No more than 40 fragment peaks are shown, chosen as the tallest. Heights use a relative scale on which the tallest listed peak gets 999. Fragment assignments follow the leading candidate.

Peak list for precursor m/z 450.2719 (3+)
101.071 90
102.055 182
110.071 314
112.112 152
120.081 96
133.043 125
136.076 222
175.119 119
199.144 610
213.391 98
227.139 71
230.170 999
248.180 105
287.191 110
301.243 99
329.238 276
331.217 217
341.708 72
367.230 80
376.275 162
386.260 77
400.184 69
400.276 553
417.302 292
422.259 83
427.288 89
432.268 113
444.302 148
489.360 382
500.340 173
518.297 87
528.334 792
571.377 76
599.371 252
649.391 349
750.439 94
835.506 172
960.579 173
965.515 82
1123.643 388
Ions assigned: 101.071 = immonium Q, 133.043 = immonium C(cam), 230.170 = cleaved tag, 301.243 = a1, 329.238 = b1, 400.276 = b2, 489.360 = y2, 500.340 = a3, 528.334 = b3, 571.377 = a4, 599.371 = b4, 649.391 = y3, 750.439 = y4
Proposed peptides: {"[+229.1629]-VAQATC[+57.0215]K[+229.1629]L": 0.99}
Elemental formula: C53[13C]8H107N13[15N]2O16S; Theoretical neutral mass: 1347.7950 Da; Intensity explained: 49%; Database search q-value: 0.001; Protein match: Hydroxymethylglutaryl-CoA lyase, mitochondrial (HMGCL, P35914); Observed mass: 1347.794 Da; Stretches of unproven order: K7-L8

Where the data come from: The origin of the sample is Homo sapiens. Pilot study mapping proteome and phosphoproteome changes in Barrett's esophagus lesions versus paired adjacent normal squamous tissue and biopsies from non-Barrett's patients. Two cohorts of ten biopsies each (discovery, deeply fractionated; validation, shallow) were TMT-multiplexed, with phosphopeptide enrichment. Experimental condition: material: esophageal biopsy; multiplexed: Barrett's esophagus, paired adjacent normal and non-Barrett's control biopsies. Proteins were subjected to digestion with trypsin. Run on Q Exactive HF-X. Charge deconvolution was applied to those fragments whose charge was readable.